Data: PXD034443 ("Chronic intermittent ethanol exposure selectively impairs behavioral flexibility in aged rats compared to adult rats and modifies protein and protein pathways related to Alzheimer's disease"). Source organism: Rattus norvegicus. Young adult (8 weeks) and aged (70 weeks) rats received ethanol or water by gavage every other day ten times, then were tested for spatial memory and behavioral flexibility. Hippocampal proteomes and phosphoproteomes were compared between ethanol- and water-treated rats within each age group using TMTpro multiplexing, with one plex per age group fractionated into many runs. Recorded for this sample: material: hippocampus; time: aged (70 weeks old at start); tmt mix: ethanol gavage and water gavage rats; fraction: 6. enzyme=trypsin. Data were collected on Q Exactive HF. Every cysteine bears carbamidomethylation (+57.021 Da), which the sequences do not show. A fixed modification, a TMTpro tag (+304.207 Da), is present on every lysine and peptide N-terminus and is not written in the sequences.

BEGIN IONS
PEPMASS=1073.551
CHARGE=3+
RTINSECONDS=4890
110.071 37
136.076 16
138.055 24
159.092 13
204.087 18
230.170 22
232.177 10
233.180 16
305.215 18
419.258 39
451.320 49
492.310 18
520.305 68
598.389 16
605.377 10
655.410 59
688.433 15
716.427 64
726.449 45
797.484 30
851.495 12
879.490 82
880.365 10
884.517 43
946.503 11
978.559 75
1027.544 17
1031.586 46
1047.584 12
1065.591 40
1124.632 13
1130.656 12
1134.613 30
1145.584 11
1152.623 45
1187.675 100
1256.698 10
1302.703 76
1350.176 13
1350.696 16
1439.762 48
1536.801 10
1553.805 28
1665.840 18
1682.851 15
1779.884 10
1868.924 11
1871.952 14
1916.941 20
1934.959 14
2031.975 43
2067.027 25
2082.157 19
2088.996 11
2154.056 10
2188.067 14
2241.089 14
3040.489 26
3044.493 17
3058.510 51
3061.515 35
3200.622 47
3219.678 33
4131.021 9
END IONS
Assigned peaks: 110.071 Imm-H | 136.076 Imm-Y | 159.092 Imm-W | 305.215 intact tag | 419.258 b1 | 451.320 y1 | 492.310 a2 | 520.305 b2 | 598.389 y2 | 655.410 y3 | 688.433 a4 | 716.427 b4 | 726.449 y4 | 797.484 y5 | 851.495 a5 | 879.490 b5 | 884.517 y6 | 978.559 b6 | 1031.586 y7 | 1047.584 b7-H2O | 1065.591 b7 | 1124.632 a8 | 1130.656 y8 | 1134.613 b8-H2O | 1152.623 b8 | 1187.675 y9 | 1302.703 y10 | 1350.176 y22²⁺ | 1439.762 y11 | 1536.801 b11 | 1553.805 y12 | 1665.840 b12 | 1682.851 y13 | 1779.884 b13 | 1868.924 y14 | 1916.941 b14 | 2031.975 b15 | 2067.027 y16 | 2088.996 b16 | 2154.056 y17 | 2188.067 b17 | 2241.089 y18
Candidate sequences: {"NTPVYVSSPTWENHN(+0.98)GVFSAAGFK": "very strong"}
PTMs: deamidation on N15
Monoisotopic mass: 3217.6330 Da
Bond coverage: 21 of 23
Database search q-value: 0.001
Protein match: Aspartate aminotransferase, cytoplasmic (Got1, P13221)
Residues whose order the peaks leave open: P3-V4, P9-T10